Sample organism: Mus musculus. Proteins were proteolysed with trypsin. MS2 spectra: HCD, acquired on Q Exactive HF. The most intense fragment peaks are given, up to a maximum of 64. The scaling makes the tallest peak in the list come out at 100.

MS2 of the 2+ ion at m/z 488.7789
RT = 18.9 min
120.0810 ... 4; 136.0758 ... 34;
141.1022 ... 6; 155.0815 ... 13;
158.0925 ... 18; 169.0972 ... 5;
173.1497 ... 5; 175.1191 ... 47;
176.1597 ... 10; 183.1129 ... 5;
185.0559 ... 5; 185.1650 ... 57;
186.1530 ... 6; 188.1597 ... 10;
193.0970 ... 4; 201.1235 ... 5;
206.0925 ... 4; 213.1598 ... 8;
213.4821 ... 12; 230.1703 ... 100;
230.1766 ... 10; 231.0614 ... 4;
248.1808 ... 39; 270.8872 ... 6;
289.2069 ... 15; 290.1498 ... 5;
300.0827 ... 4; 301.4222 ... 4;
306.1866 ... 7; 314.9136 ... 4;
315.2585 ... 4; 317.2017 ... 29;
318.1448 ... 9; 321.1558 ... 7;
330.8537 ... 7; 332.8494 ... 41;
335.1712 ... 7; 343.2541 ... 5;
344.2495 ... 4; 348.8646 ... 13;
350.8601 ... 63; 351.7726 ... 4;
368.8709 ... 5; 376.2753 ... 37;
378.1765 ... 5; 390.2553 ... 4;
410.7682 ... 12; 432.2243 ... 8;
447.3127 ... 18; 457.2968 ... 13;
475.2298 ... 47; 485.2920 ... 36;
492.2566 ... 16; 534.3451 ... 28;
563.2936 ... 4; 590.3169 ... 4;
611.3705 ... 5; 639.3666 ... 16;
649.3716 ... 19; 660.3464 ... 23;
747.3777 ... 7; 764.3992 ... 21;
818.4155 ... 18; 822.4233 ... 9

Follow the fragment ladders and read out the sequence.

Taking the precursor at m/z 488.7789 with its charge of 2+, we get a neutral mass of 975.543 Da.

Series: y; read from: C-terminus; start: water plus a proton (19.018):
y1 175.1191: +156.1013 = R
y ion 492.2566: +317.1375 = maybe M + W; order not shown
y ion 563.2936: +71.0370 = A
y ion 660.3464: +97.0528 = P
Remainder from the last y ion to MH+: 316.20 = S with the terminal +229.16

b-ion series, N-terminus onward, starting at 1.007 (a proton):
b1 317.2017: +316.1944 = S with the terminal +229.16
b3 485.2920: +168.0903 = maybe A + P; order not shown
b5 639.3666: +154.0746 = maybe G + P; order not shown
Final b -> MH+ less water: 319.17 = maybe R + Y; order not shown

From b 639.3666, y 175.1191 and the neutral mass: 163.07 = Y

Result: (+229.16)-SPA[154.0746]YR, incomplete where a mass is shown.

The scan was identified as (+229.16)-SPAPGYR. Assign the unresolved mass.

154.0746 = PG (calculated 154.074)
Its calculated mass is 975.534 Da, and the precursor gives 975.543.

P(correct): 0.90
Peak labels: immonium Y (136.08) | y1-NH3+ (158.09) | y1+ (175.12) | whole tag (230.17) | a1+ (289.21) | b1+ (317.20) | PGY internal (318.14) | y2-NH3+ (321.16) | y3-NH3+ (378.18) | a3+ (457.30) | y4-NH3+ (475.23) | b3+ (485.29) | y4+ (492.26) | y5+ (563.29) | a5+ (611.37) | b5+ (639.37) | y6+ (660.35)